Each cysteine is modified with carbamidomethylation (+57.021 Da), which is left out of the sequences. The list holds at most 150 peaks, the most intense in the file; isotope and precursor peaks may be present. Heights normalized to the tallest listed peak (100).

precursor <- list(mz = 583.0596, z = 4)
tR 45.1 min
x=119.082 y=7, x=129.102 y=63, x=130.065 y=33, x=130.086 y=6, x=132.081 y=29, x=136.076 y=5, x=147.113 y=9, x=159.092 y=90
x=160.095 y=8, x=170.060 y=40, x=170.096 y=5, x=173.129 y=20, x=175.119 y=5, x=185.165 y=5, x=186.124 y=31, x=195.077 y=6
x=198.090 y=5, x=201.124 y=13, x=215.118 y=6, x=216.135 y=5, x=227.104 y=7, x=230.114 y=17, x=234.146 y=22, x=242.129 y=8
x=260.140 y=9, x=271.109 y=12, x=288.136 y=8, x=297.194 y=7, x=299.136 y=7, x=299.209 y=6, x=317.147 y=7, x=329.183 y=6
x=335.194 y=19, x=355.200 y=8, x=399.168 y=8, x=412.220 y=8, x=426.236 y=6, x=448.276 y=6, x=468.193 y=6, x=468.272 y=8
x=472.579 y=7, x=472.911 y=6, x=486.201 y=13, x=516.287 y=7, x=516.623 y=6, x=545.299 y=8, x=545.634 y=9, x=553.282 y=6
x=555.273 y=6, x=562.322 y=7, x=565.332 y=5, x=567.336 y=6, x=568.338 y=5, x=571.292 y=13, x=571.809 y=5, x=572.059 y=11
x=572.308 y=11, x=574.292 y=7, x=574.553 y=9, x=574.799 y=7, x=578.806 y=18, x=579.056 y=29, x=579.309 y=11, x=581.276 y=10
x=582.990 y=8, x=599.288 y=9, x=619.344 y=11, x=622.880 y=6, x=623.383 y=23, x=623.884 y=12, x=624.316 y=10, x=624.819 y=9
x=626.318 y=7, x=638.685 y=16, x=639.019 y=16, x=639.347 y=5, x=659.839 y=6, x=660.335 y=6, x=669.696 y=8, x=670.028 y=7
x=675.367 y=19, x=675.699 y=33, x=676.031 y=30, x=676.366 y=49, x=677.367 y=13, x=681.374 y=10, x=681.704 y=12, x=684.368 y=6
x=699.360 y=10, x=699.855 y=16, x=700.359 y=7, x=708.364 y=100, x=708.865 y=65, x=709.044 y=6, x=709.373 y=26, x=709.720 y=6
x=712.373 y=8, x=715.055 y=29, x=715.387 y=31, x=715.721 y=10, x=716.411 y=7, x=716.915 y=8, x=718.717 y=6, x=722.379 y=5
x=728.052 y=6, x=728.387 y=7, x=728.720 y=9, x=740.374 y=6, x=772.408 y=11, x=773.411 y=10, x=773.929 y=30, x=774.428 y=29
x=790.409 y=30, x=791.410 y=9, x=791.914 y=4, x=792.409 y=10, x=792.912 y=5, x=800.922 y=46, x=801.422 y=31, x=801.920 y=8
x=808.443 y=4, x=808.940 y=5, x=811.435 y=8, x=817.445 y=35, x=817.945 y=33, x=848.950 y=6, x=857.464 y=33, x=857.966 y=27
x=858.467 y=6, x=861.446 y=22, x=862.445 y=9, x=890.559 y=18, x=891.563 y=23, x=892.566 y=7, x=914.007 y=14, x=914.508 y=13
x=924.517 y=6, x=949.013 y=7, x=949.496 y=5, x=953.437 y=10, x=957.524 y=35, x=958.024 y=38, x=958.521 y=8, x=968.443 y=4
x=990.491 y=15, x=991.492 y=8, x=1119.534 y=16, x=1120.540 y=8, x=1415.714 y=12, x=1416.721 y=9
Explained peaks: y1-H2O (129.102); y1-NH3 (130.086); y1 (147.113); immonium W (159.092); immonium W+i (160.095); int. SL-CO (173.129); int. GK (186.124); int. SL (201.124); y2-H2O (216.135); int. TQ (230.114); y2 (234.146); a2 (260.140); b2 (288.136); int. KPA (297.194); int. TQS-H2O (299.136); int. LGK (299.209); int. TQS (317.147); int. QSL (329.183); y3 (335.194); b3-NH3 (399.168); int. PAKE (426.236); y4 (448.276); y14^3 (472.579); y14^3+i (472.911); b4-NH3 (486.201); y5-NH3 (545.299); y5 (562.322); p-NH3^4 (578.806); p-NH3^4+i (579.056); p-NH3^4+2i (579.309); b5-NH3 (599.288); y6 (619.344); y12^2 (624.316); y12^2+i (624.819); int. PAKEEA (626.318); y19^3 (638.685); y19^3+i (639.019); y13^2 (659.839); y13^2+i (660.335); y7 (676.366); y7+i (677.367); y20^3 (681.374); y20^3+i (681.704); b20^3 (699.360); y14-NH3^2 (699.855); y14-NH3^2+i (700.359); y14^2 (708.364); y14^2+i (708.865); y14^2+2i (709.373); b6-NH3 (712.373); y21^3 (715.055); y21^3+i (715.387); y21^3+2i (715.721); y15^2 (772.408); y8 (790.409); y8+i (791.410); y16-NH3^2 (792.409); y16-NH3^2+i (792.912); y16^2 (800.922); y16^2+i (801.422); y16^2+2i (801.920); y17-NH3^2 (848.950); y17^2 (857.464); y17^2+i (857.966); y17^2+2i (858.467); y9 (861.446); y9+i (862.445); y18^2 (914.007); y18^2+i (914.508); y19-NH3^2 (949.013); y19^2 (957.524); y19^2+i (958.024); y19^2+2i (958.521); y10 (990.491); y10+i (991.492); y11 (1119.534); y11+i (1120.540); y14 (1415.714); y14+i (1416.721)
Peptide call: WTQSLLGKPAKEEANGGNLTSK
How sure: 99%
Modified residues: none
Chemical formula: C101H165N29O34
Monoisotopic mass: 2328.2074 Da
Explained intensity: 64%
Backbone bonds with an ion: 21 of 21
Protein: Uncharacterized protein (KIW84_053031, A0A9D5AG35)
Position in protein: 116-137
Neutral mass: 2328.209 Da
Residues whose order the peaks leave open: none

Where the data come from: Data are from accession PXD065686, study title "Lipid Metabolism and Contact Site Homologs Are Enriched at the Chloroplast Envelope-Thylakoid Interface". In terms of species, the sample is from Lathyrus oleraceus. Peptides were generated by digestion with trypsin. Instrument | Orbitrap Eclipse.